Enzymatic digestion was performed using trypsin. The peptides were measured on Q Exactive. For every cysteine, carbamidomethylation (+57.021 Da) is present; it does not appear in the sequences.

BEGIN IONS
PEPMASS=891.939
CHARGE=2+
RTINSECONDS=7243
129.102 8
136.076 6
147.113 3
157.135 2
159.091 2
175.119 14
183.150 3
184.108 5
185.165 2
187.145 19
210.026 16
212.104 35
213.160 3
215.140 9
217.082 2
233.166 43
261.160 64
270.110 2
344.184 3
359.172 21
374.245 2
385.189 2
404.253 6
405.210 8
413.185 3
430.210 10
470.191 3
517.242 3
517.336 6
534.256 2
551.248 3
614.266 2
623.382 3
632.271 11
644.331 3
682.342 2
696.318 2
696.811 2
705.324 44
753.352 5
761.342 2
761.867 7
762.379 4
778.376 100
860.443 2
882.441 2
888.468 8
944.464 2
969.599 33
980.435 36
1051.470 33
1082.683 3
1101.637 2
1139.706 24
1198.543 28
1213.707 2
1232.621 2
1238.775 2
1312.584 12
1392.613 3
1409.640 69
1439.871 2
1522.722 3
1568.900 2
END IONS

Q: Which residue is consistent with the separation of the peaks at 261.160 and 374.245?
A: With a residue mass of 113.084, leucine or isoleucine (L/I) matches the gap of 113.085.

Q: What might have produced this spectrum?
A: {"FLLPNFASDPFETER": 0.99}

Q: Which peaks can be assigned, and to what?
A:
* 175.119 = y1 +R
* 405.210 = y3 +TE
* 534.256 = y4 +E
* 778.376 = y6 +PF
* 980.435 = y8 +SD
* 1051.470 = y9 +A
* 1198.543 = y10 +F
* 1312.584 = y11 +N
* 1409.640 = y12 +P
* 705.324 = y12^2+
* 1522.722 = y13 +L
* 761.867 = y13^2+
* 261.160 = b2 +FL
* 374.245 = b3 +L
* 761.342 = y6-NH3
* 1392.613 = y12-NH3
* 696.318 = y12-H2O^2+
* 696.811 = y12-NH3^2+
* 753.352 = y13-NH3^2+
* 233.166 = a2
* 184.108 = internal PN-CO
* 212.104 = internal PN
* 359.172 = internal PNF
* 430.210 = internal PNFA
* 517.242 = internal PNFAS
* 632.271 = internal PNFASD
Probable second peptide in the scan: TIESNVGLPLEIIGLSK, 2+, precursor 892.02. Ions: y1 147.113, b2 215.140, b3 344.184, y4 404.253, y5 517.336, b6 644.331, y9 969.599, y10 1082.683, y11 1139.706, y12 1238.775, y15 1568.900